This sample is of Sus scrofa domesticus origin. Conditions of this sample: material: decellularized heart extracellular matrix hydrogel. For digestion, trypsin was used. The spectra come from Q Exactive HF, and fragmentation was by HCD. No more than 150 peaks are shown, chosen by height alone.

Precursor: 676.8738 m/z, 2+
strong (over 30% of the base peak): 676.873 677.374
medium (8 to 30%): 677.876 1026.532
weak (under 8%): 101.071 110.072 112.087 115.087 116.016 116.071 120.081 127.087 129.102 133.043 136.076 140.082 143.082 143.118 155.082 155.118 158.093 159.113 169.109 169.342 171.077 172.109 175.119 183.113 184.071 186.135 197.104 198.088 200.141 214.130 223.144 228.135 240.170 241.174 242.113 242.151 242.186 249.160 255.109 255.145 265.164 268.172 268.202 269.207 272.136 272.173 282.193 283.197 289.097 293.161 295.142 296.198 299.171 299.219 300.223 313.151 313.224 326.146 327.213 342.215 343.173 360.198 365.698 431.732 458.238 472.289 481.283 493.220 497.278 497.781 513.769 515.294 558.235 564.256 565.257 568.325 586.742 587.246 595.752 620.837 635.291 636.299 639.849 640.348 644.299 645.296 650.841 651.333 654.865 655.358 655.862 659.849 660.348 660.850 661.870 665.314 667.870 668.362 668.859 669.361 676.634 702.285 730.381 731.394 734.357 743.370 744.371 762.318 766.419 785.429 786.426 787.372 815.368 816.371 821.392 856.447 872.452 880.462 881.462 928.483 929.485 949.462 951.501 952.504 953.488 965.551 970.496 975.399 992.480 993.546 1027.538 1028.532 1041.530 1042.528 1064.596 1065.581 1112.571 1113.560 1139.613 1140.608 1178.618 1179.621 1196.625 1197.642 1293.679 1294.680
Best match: (cam)-RIPGSPTNLANR (likely)
Peak identities: [(676.873, "prec 2+"), (677.374, "prec 2+ isotope"), (677.876, "prec 2+ 2nd isotope"), (1026.532, "y(10)"), (175.119, "y(1)"), (1027.538, "y(10) isotope"), (668.362, "prec-NH3 2+"), (299.219, "a(2)"), (214.130, "b(1)"), (668.859, "prec-NH3 2+ isotope"), (667.870, "prec-H2O 2+"), (112.087, "imm. R-NH3"), (327.213, "b(2)"), (1139.613, "y(11)"), (880.462, "b(8)"), (568.325, "b(5)"), (272.136, "y(2)-NH3"), (785.429, "y(7)"), (299.171, "internal NLA"), (242.113, "internal PGS"), (513.769, "y(10) 2+"), (158.093, "y(1)-NH3"), (497.278, "b(9) 2+"), (1179.621, "b(11) isotope"), (1178.618, "b(11)"), (669.361, "prec-NH3 2+ 2nd isotope"), (881.462, "b(8) isotope"), (965.551, "a(9)"), (343.173, "y(3)-NH3"), (360.198, "y(3)"), (929.485, "y(9)"), (766.419, "b(7)"), (1028.532, "y(10) 2nd isotope"), (481.283, "b(4)"), (300.223, "a(2) isotope"), (1140.608, "y(11) isotope"), (786.426, "y(7) isotope"), (993.546, "b(9)"), (295.142, "internal PTN-H2O"), (872.452, "y(8)"), (431.732, "b(8)-H2O 2+"), (1064.596, "b(10)"), (186.135, "a(1)"), (497.781, "b(9) 2+ isotope"), (313.151, "internal PTN")]